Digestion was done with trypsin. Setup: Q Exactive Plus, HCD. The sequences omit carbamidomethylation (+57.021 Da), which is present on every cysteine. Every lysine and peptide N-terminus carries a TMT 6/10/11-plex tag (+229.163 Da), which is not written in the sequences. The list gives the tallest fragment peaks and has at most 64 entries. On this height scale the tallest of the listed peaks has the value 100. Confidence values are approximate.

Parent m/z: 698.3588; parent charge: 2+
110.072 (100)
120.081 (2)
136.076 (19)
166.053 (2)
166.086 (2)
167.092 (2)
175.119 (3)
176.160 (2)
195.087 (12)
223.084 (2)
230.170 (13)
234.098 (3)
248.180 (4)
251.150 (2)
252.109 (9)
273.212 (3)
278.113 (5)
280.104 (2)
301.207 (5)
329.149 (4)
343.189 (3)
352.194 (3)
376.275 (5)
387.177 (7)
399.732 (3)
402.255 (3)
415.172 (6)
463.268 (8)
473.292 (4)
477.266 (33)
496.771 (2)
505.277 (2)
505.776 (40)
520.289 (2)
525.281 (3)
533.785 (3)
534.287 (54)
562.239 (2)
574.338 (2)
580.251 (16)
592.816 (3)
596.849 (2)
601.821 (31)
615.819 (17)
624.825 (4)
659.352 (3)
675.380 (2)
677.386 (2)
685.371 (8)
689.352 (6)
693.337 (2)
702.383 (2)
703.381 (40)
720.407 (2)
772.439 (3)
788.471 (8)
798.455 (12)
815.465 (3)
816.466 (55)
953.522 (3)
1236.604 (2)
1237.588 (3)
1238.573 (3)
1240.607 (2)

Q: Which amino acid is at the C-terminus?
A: Phenylalanine, F.

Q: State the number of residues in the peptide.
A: A total of 11 residues.

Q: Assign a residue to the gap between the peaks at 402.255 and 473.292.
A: The gap is 71.037, which matches alanine (A), residue mass 71.037.

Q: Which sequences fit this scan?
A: ATAETLHGGYF
ID confidence: 0.99
Alternative assignments: n/a

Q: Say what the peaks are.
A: immonium H = 110.07, immonium F = 120.08, immonium Y = 136.08, y1 = 166.09, internal-HG-CO = 167.09, internal-HG = 195.09, whole tag = 230.17, internal-LH = 251.15, internal-HGG = 252.11, a1 = 273.21, internal-GGY = 278.11, b1 = 301.21, y2 = 329.15, b2 = 402.26, internal-HGGY = 415.17, b3 = 473.29, b7²⁺ = 477.27, b8-H2O²⁺ = 496.77, b8²⁺ = 505.78, b9-H2O²⁺ = 525.28, b9²⁺ = 534.29, y5 = 580.25, b10²⁺ = 615.82, b5-H2O = 685.37, precursor-H2O²⁺ = 689.35, y6 = 693.34, b5 = 703.38, a6 = 788.47, b6-H2O = 798.46, b6 = 816.47, b7 = 953.52

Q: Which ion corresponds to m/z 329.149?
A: m/z: 329.149 | Ion: y2 | Description: the last 2 residues (YF), charge 1+

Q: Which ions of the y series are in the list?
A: y1, y2, y5 and y6.